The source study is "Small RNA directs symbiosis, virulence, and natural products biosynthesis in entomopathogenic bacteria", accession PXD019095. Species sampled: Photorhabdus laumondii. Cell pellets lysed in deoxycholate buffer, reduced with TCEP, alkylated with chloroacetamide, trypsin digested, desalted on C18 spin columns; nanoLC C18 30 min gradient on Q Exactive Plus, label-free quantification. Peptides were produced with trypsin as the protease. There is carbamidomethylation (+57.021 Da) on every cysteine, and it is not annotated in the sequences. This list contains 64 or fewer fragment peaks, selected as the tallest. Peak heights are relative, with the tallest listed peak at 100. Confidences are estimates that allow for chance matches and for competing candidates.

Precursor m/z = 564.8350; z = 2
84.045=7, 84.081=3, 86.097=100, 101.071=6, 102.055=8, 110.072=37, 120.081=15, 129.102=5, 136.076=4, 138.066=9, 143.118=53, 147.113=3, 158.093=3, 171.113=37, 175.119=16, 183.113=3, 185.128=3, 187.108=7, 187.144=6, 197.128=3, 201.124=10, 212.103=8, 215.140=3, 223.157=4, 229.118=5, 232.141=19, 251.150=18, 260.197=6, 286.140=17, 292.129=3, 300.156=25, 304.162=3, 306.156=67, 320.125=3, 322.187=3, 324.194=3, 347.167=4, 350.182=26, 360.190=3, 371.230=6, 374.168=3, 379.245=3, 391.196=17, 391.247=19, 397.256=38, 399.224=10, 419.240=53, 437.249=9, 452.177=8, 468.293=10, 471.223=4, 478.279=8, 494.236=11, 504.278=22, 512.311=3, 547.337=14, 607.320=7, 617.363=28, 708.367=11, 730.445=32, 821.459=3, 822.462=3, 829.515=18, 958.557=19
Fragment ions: 175.12 -> y1 +R, 304.16 -> y2 +E, 391.20 -> y3 +S, 504.28 -> y4 +L, 617.36 -> y5 +L, 730.45 -> y6 +L, 829.52 -> y7 +V, 958.56 -> y8 +E, 171.11 -> b2 +GI, 300.16 -> b3 +E, 399.22 -> b4 +V, 512.31 -> b5 +L, 158.09 -> y1-NH3, 374.17 -> y3-NH3, 143.12 -> a2, 371.23 -> a4, 183.11 -> int LS-H2O, 201.12 -> int LS, 229.12 -> int EV, 84.05 -> E-H2O immonium, 86.10 -> L/I immonium, 102.06 -> E immonium
ID: GIEVLLLSER
Probability correct: 99%
Competing matches: none found
Modified residues: none; Intensity explained: 47%; Organism: Photorhabdus laumondii; Neutral mass: 1127.655 Da; Residues the ladder does not order: G1-I2
Probable second peptide in the scan: LGDLPTSGQITLFDGR (3+, m/z 563.97): 232.14 -> y2, 286.14 -> b3, 347.17 -> y3, 494.24 -> y4, 607.32 -> y5, 708.37 -> y6, 821.46 -> y7